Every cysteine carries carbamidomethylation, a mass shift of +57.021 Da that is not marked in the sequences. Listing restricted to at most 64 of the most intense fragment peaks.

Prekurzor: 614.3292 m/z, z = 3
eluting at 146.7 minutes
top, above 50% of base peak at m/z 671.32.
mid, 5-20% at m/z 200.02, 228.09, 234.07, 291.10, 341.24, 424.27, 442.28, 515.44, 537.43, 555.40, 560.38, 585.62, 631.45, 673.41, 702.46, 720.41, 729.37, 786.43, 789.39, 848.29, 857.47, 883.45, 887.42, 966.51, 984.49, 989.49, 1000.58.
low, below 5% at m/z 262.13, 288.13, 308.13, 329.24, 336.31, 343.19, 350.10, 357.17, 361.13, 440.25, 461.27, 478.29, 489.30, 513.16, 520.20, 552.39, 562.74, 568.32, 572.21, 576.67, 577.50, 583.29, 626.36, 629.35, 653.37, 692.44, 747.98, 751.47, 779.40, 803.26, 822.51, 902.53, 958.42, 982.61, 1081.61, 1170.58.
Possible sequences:
  VHIAGLEYTWPQVEAK - firm, 99%
PTMs: none
Matched intensity: 43%
Bond coverage: 6 of 15
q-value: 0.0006
What each peak is: [(329.24, "y3-H2O"), (442.28, "b8 2+"), (478.29, "b5"), (585.62, "b10 2+"), (653.37, "y6-H2O"), (671.32, "y6"), (673.41, "y11-H2O 2+"), (720.41, "b7"), (747.98, "b13 2+"), (857.47, "y7"), (883.45, "b8"), (958.42, "y8"), (966.51, "b9-H2O"), (984.49, "b9"), (1170.58, "b10")]

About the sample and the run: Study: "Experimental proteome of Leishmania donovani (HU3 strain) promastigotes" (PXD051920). This one is from Leishmania donovani. Conditions of this sample: strain: HU3; material: promastigote cells; time: mid-logarithmic growth phase; medium: RPMI with 10% fetal bovine serum and hemin. Cleaved with trypsin. MS used: LTQ Orbitrap Velos. Fragment masses are of low resolution, good to about 0.5 m/z.